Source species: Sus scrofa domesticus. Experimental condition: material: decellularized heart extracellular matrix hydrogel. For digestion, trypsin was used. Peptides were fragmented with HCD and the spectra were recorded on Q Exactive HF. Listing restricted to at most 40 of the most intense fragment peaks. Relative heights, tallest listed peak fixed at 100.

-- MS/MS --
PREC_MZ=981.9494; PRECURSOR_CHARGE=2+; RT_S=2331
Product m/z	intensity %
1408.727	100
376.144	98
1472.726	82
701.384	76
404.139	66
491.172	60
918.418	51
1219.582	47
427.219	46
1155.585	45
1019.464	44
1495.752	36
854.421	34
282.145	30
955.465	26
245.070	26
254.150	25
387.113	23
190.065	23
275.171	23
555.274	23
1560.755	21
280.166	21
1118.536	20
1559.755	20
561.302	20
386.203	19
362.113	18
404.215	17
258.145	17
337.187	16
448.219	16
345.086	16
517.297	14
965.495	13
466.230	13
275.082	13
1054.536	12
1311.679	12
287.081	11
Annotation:
y13-CH4SO	1408.73
a2	376.14
y13	1472.73
b2	404.14
b3	491.17
y7	918.42
y10	1219.58
internal VTPE	427.22
y10-CH4SO	1155.59
y8	1019.46
y14-CH4SO	1495.75
y7-CH4SO	854.42
y8-CH4SO	955.47
internal PGV	254.15
a1	190.07
y14 isotope	1560.76
y9	1118.54
y14	1559.76
internal GVT	258.15
y9-CH4SO	1054.54
y12-CH4SO	1311.68
Candidates:
- [Carbamidomethyl]-C[Carbamidomethyl]WSPGVTVTPEM[Oxidation]C[Carbamidomethyl]PIR (long shot, 25%)
- [Carbamidomethyl]-C[Carbamidomethyl]WSPGVTVTP[Oxidation]EMC[Carbamidomethyl]PIR (long shot, 5%)
- [Carbamidomethyl]-C[Carbamidomethyl]WSPGVTVTPEMC[Carbamidomethyl]P[Oxidation]IR (long shot, 5%)
These differ only in where the modification sits.